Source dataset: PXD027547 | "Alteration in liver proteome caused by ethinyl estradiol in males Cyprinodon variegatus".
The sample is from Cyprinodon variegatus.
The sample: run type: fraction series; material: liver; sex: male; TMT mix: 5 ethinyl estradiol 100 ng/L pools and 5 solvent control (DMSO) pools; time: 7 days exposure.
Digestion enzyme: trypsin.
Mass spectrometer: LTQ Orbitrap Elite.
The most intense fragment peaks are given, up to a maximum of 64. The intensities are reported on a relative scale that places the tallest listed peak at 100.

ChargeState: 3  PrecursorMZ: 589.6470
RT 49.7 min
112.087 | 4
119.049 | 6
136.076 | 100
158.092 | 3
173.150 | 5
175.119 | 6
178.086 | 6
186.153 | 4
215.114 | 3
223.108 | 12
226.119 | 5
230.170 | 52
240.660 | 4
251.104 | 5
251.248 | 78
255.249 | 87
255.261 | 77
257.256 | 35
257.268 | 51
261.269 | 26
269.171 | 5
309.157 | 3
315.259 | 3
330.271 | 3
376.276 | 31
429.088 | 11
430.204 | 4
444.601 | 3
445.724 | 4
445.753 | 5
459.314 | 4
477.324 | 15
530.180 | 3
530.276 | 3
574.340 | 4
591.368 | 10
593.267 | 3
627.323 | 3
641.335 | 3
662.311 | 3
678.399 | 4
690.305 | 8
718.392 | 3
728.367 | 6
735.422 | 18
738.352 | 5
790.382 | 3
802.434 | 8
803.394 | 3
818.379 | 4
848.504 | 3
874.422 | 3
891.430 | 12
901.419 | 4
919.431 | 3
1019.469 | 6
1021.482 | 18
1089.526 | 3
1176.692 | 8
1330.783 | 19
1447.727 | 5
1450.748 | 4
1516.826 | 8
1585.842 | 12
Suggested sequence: YSGERPQTLGSNTK(tmt)
Assignment confidence: 99%
Not ruled out: none close
Modified residues: a TMT 6/10/11-plex tag on K14
Chemical formula: C72[13C]4H124N21[15N]O26
Theoretical neutral mass: 1765.9162 Da
Backbone bonds with an ion: 10 of 13
Protein: UDP-glucuronosyltransferase (A0A3Q2D3K9)
Residues: 338-351
Precursor neutral mass: 1765.919 Da
Order not shown by the fragments: G3-R5, P6-Q7
Marked peaks: 112.09 immonium R-NH3; 136.08 immonium Y; 223.11 a2; 230.17 tag ion; 251.10 b2; 376.28 y1; 430.20 internal-SGER; 459.31 y2-H2O; 477.32 y2; 574.34 y3-NH3; 591.37 y3; 593.27 b5; 678.40 y4; 718.39 y5-NH3; 735.42 y5; 790.38 a7; 802.43 y13 2+; 818.38 b7; 848.50 y6; 891.43 a8; 901.42 b8-H2O; 919.43 b8; 1089.53 b10; 1516.83 y12; 1585.84 y13-H2O